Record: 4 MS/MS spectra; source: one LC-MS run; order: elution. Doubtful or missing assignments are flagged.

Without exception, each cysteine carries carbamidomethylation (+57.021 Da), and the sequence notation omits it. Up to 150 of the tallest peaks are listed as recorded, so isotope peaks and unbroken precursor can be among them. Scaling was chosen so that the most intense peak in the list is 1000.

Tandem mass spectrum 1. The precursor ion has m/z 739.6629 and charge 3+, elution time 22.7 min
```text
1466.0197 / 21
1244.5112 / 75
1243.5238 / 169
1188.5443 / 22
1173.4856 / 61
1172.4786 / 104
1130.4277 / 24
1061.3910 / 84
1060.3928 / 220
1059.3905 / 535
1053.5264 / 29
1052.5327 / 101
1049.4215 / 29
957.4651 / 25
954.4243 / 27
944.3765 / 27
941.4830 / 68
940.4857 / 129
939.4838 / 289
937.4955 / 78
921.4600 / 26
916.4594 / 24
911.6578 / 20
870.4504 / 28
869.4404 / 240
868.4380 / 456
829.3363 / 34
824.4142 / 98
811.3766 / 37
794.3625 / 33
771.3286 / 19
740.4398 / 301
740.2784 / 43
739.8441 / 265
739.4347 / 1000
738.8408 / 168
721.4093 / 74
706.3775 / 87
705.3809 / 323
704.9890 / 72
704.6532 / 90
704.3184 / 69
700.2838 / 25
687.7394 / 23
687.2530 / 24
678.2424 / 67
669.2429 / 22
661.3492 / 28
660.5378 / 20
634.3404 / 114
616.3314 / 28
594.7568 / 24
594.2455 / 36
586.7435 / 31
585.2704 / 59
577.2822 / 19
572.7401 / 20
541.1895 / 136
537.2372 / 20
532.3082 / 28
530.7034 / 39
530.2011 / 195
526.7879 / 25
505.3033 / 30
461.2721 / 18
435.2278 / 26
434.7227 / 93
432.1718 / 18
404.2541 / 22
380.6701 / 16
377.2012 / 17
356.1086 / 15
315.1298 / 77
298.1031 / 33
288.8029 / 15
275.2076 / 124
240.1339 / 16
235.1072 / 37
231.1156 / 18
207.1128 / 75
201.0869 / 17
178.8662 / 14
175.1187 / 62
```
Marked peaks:
275.2076,y2 +KK
404.2541,y3 +E
505.3033,y4 +T
634.3404,y5 +E
705.3809,y6 +A
868.4380,y7 +Y
434.7227,y7++
939.4838,y8 +A
526.7879,y9++ +L
616.3314,y5-H2O
921.4600,y8-H2O
435.2278,y7++ isotope
869.4404,y7 isotope
870.4504,y7 2nd isotope
940.4857,y8 isotope
941.4830,y8 2nd isotope
Rank 1: (+42.01)-MQM(+15.99)LEDEDDLAYAETEKK, 65%; alternatively (+42.01)-M(+15.99)QMLEDEDDLAYAETEKK, 25%

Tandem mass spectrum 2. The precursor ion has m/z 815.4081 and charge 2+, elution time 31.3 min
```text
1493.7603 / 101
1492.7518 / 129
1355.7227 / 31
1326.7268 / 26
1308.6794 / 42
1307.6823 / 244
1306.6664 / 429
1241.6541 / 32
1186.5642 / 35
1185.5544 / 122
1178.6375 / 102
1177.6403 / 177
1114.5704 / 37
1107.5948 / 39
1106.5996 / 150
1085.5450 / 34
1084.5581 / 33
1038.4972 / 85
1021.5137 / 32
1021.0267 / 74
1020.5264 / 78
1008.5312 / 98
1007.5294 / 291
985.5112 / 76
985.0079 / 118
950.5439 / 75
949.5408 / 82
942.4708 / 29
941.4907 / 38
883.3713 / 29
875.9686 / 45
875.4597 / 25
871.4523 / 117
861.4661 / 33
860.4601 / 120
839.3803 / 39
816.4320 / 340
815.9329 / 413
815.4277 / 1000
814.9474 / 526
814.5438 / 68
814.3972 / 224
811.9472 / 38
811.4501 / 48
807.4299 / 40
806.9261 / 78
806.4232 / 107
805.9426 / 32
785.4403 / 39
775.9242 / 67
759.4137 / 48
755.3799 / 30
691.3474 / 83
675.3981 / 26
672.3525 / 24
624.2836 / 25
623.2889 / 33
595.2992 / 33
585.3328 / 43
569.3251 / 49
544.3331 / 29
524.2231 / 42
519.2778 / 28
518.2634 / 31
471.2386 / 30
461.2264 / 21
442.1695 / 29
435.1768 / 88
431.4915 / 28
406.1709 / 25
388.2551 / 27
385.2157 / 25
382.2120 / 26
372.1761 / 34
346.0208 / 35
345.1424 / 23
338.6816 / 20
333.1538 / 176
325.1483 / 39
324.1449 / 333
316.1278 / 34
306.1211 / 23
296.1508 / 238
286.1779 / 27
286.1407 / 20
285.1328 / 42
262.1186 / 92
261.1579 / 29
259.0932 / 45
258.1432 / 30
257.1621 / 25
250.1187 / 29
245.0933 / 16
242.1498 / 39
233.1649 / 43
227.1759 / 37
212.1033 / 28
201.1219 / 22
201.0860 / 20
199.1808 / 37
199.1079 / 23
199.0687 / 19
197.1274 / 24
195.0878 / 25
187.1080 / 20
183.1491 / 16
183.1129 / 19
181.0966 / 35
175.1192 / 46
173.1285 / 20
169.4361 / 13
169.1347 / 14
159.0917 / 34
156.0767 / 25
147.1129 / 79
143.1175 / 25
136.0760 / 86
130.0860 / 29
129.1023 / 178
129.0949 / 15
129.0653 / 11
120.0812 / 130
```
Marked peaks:
175.1192,y1 +R
518.2634,y4 +SQQ
759.4137,y6 +LQ
860.4601,y7 +T
1007.5294,y8 +F
1106.5996,y9 +V
1177.6403,y10 +A
1306.6664,y11 +E
1492.7518,y12 +W
324.1449,b2 +HW
524.2231,b4 +EA
623.2889,b5 +V
435.1768,b3-H2O
296.1508,a2
595.2992,a5
120.0812,F immonium
159.0917,W immonium
325.1483,b2 isotope
861.4661,y7 isotope
1008.5312,y8 isotope
1107.5948,y9 isotope
1178.6375,y10 isotope
1493.7603,y12 isotope
Rank 1: HWEAVFTLQSQQR, 99%
Bonds covered: 9 of 12

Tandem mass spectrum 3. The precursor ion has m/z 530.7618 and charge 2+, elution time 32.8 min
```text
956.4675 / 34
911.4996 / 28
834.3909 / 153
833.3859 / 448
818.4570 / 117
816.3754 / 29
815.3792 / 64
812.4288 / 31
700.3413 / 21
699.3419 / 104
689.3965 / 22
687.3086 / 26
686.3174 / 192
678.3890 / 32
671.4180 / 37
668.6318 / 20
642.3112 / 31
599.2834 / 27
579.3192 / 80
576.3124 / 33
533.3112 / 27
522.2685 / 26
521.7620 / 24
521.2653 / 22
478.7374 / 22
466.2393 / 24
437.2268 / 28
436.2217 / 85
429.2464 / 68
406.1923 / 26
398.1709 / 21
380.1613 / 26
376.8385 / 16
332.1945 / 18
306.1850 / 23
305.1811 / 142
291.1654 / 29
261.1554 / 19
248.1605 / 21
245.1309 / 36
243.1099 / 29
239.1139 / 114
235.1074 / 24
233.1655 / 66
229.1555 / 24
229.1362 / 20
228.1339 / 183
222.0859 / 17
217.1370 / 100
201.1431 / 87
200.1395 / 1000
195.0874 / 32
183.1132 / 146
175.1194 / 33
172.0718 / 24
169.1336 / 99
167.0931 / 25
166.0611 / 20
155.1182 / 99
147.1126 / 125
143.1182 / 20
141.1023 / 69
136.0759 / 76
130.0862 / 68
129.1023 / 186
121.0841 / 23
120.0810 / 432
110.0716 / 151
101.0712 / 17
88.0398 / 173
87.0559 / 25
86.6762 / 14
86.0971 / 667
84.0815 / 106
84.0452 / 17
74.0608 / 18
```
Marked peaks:
147.1126,y1 +K
248.1605,y2 +T
305.1811,y3 +G
436.2217,y4 +M
599.2834,y5 +Y
686.3174,y6 +S
833.3859,y7 +F
228.1339,b2 +NI
129.1023,y1-H2O
130.0862,y1-NH3
815.3792,y7-H2O
87.0559,a1
200.1395,a2
235.1074,internal FS
380.1613,internal FSY-H2O
398.1709,internal FSY
74.0608,T immonium
84.0815,K-NH3 immonium
86.0971,L/I immonium
120.0810,F immonium
136.0759,Y immonium
121.0841,F immonium isotope
201.1431,a2 isotope
229.1362,b2 isotope
306.1850,y3 isotope
437.2268,y4 isotope
816.3754,y7-H2O isotope
834.3909,y7 isotope
Rank 1: NIFSYMGTK, 99%
Bonds covered: 7 of 8

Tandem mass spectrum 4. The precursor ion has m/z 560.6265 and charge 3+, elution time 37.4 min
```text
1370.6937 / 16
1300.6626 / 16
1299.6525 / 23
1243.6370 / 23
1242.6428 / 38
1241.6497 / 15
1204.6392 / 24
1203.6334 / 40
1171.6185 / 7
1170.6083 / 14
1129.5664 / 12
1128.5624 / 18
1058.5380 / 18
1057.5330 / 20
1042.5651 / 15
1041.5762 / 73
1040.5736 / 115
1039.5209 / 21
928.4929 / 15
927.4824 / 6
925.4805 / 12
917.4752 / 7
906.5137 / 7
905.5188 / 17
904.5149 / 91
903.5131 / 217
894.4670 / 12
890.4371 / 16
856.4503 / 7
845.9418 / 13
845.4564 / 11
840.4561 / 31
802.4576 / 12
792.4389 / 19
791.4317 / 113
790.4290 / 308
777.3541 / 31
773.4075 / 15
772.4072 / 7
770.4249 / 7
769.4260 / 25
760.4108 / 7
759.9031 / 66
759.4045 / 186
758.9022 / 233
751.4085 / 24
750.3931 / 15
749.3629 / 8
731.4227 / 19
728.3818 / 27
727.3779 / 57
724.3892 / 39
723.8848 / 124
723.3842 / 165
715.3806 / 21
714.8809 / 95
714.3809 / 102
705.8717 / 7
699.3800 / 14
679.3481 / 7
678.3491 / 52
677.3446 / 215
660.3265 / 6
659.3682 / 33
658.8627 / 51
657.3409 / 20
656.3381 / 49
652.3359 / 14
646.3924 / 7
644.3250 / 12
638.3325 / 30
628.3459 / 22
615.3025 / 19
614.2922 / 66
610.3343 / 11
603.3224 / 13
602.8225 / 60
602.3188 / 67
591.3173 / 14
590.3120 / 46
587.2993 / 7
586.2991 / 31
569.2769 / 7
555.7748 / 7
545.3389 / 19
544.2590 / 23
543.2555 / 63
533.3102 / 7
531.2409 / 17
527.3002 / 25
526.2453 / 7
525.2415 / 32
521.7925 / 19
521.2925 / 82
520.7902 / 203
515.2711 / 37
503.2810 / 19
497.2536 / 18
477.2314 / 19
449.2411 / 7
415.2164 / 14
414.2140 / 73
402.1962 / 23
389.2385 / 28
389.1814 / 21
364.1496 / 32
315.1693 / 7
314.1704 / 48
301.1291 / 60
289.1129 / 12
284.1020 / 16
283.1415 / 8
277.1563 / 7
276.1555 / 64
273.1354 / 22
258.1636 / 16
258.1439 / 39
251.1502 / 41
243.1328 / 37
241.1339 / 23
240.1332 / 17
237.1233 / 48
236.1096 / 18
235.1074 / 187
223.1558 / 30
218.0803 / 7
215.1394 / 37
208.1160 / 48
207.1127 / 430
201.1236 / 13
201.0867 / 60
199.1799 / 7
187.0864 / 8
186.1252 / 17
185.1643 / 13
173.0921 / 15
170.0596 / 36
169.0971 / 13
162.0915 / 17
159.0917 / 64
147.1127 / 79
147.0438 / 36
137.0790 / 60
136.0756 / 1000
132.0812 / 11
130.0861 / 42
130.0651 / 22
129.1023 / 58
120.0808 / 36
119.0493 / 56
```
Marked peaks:
147.1127,y1 +K
276.1555,y2 +E
389.2385,y3 +L
503.2810,y4 +N
590.3120,y5 +S
677.3446,y6 +S
790.4290,y7 +I
903.5131,y8 +I
1040.5736,y9 +H
520.7902,y9++
1203.6334,y10 +Y
602.3188,y10++
658.8627,y11++ +L
723.3842,y12++ +E
758.9022,y13++ +A
235.1074,b2 +YA
364.1496,b3 +E
477.2314,b4 +L
777.3541,b6 +YH
389.1814,b6++
890.4371,b7 +I
129.1023,y1-H2O
130.0861,y1-NH3
258.1439,y2-H2O
773.4075,y7-NH3
714.3809,y12-H2O++
750.3931,y13-NH3++
207.1127,a2
449.2411,a4
749.3629,a6
173.0921,internal AE-CO
201.0867,internal AE
201.1236,internal IS
215.1394,internal EL-CO
223.1558,internal HI-CO
243.1328,internal EL
251.1502,internal HI
273.1354,internal YH-CO
277.1563,internal LY
289.1129,internal SSN
301.1291,internal YH
314.1704,internal AEL
402.1962,internal ISSN
414.2140,internal LYH
527.3002,internal LYHI
543.2555,internal ELYH
136.0756,Y immonium
137.0790,Y immonium isotope
208.1160,a2 isotope
236.1096,b2 isotope
415.2164,internal LYH isotope
521.2925,y9++ isotope
521.7925,y9++ 2nd isotope
544.2590,internal ELYH isotope
591.3173,y5 isotope
602.8225,y10++ isotope
603.3224,y10++ 2nd isotope
659.3682,y11++ isotope
678.3491,y6 isotope
679.3481,y6 2nd isotope
714.8809,y12-H2O++ isotope
715.3806,y12-H2O++ 2nd isotope
723.8848,y12++ isotope
724.3892,y12++ 2nd isotope
759.4045,y13++ isotope
759.9031,y13++ 2nd isotope
760.4108,y13++ 3rd isotope
791.4317,y7 isotope
792.4389,y7 2nd isotope
904.5149,y8 isotope
905.5188,y8 2nd isotope
1041.5762,y9 isotope
1204.6392,y10 isotope
Rank 1: YAELYHIISSNLEK, 99%
Bonds covered: 13 of 13

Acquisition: The sample is from Homo sapiens. Conditions of this sample: run type: fraction series; strain: Hep3B; material: cells; health: hepatocellular carcinoma; method: Q Exactive, data-dependent LC-MS/MS; fraction: fraction 14. The experiment used HCD for fragmentation.